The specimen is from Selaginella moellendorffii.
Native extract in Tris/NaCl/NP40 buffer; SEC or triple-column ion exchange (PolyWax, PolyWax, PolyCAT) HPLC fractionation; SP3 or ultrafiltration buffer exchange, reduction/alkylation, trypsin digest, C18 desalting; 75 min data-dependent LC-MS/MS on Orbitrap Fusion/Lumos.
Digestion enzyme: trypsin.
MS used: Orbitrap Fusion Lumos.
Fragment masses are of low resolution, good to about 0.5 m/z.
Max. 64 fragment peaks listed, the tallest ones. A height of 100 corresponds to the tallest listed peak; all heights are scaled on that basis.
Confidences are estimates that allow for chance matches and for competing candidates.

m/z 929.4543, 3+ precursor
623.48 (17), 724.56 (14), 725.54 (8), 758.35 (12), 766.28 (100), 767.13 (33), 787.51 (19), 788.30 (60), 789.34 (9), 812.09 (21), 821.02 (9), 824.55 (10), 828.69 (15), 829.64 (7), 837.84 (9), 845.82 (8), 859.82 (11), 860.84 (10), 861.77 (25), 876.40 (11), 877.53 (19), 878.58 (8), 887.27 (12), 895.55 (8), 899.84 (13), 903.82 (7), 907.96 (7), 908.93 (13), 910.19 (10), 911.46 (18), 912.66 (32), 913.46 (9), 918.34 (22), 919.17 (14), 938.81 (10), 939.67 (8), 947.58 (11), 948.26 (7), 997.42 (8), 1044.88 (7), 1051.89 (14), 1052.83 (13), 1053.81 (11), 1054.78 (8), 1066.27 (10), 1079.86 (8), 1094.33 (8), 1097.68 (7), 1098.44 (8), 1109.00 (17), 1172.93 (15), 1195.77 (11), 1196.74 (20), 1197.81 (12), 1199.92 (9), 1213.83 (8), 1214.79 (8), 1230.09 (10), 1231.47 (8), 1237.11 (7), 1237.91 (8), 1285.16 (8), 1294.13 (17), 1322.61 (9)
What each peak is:
y5: 623.48
y6 +T: 724.56
y9 +ITL: 1051.89
y14^2+: 787.51
b11: 1213.83
b22^2+: 1195.77
y19-H2O^2+: 1044.88
b8-H2O: 876.40
b8-NH3: 877.53
y8 or y17-NH3^2+: 938.81
y6 isotope: 725.54
b8-NH3 isotope: 878.58
Suggested sequence: QNM(+15.99)GFSNVGDFPPNDVITLTPEHLK
Reliability: 90%
Modified residues: oxidation on M3 | Chemical formula: C123H188N32O40S | Mass error: +1.1 ppm | Backbone bonds with an ion: 5 of 24 | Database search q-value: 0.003 | Order not shown by the fragments: Q1-F11, P12-V16, I17-L19, P21-E22, H23-K25